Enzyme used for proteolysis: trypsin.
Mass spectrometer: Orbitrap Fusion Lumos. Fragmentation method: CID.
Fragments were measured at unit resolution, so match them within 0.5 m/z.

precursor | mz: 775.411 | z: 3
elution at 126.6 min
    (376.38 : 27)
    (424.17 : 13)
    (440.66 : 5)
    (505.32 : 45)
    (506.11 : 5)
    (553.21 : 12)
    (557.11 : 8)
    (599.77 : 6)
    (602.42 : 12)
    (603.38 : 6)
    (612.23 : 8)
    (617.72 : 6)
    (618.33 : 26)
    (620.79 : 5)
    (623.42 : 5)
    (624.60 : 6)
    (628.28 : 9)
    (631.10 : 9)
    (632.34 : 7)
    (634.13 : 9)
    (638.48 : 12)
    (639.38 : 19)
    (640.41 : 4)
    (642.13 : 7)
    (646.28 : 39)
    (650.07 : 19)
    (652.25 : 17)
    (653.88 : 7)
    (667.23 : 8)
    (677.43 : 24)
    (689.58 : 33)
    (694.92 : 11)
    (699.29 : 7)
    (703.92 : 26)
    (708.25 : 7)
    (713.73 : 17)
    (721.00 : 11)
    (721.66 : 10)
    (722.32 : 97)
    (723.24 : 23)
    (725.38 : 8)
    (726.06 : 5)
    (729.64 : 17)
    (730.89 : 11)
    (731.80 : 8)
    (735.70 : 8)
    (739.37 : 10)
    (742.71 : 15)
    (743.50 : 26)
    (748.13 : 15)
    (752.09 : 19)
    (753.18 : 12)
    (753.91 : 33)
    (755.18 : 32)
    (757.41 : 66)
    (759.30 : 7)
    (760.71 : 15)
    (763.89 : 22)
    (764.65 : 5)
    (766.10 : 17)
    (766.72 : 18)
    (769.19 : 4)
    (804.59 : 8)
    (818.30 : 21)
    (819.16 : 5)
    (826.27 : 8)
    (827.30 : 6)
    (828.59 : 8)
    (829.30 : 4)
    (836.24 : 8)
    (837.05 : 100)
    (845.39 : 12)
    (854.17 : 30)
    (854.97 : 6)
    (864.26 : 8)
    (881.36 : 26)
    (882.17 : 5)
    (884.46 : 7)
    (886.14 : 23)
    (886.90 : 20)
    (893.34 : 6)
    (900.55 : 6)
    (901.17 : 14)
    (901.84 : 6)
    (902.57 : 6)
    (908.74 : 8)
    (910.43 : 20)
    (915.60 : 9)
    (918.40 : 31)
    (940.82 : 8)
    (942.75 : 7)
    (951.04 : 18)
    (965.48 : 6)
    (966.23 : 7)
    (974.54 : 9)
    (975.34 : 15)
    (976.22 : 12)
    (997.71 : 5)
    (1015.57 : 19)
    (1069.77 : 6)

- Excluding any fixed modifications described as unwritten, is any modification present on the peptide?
  Yes, a TMT 6/10/11-plex tag on K10 and a TMT 6/10/11-plex tag on K16.

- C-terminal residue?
  K, that is, lysine.

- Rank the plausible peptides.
  FFEEVNDPAK[+229.1629]NDALEK[+229.1629]
Match confidence: 99%

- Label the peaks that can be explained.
  376.38 (y1), 424.17 (b3), 505.32 (y2), 553.21 (b4), 618.33 (y3), 652.25 (b5), 689.58 (y4), 703.92 (b10 2+), 722.32 (y9 2+), 804.59 (y5), 837.05 (y11 2+), 854.17 (b13 2+), 881.36 (b7), 882.17 (b7 iso1), 900.55 (y6-H2O), 910.43 (b14 2+), 918.40 (y6), 951.04 (y13 2+), 1015.57 (y14 2+)

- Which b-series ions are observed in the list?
  b3, b4, b5, b7, b10, b13 and b14.

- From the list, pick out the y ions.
  y1, y2, y3, y4, y5, y6, y9, y11, y13 and y14.

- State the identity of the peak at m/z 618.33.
  The peak at m/z 618.33 comes from y3, that is, the last 3 residues (LEK), charge 1+.